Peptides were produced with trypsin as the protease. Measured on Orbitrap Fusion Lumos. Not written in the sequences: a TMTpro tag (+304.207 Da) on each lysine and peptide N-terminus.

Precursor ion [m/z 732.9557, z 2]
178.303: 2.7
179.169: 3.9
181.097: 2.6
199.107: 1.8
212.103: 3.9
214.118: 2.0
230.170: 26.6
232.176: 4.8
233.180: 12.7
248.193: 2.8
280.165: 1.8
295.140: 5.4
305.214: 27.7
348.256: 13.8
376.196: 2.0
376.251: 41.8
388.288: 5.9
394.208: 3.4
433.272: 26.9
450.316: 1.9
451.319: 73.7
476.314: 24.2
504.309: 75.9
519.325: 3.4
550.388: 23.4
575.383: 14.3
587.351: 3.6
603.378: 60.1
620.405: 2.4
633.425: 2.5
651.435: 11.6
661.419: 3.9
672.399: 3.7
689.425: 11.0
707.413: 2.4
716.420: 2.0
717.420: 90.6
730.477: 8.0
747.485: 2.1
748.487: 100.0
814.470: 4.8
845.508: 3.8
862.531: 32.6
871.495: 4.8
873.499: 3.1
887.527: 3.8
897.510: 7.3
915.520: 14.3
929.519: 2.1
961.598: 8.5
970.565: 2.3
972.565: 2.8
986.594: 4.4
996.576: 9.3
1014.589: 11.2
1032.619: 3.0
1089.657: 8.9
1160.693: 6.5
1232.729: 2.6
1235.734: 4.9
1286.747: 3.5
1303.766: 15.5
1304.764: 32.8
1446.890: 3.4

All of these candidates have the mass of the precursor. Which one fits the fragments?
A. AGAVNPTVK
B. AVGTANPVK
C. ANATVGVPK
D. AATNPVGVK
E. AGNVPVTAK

Selected: A, AGAVNPTVK. Matched b and y ions stand at 15 for A, 6 for B, 4 for C, 6 for D and 6 for E.

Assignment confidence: near certain
Identified fragments: 181.097 -> int. PT-H2O; 199.107 -> int. PT; 212.103 -> int. NP; 214.118 -> int. VN; 305.214 -> whole tag; 348.256 -> a1; 376.251 -> b1; 433.272 -> b2; 451.319 -> y1; 476.314 -> a3; 504.309 -> b3; 550.388 -> y2; 575.383 -> a4; 603.378 -> b4; 633.425 -> y3-H2O; 651.435 -> y3; 689.425 -> a5; 717.420 -> b5; 730.477 -> y4-H2O; 748.487 -> y4; 814.470 -> b6; 845.508 -> y5-NH3; 862.531 -> y5; 887.527 -> a7; 897.510 -> b7-H2O; 915.520 -> b7; 961.598 -> y6; 986.594 -> a8; 996.576 -> b8-H2O; 1014.589 -> b8; 1089.657 -> y8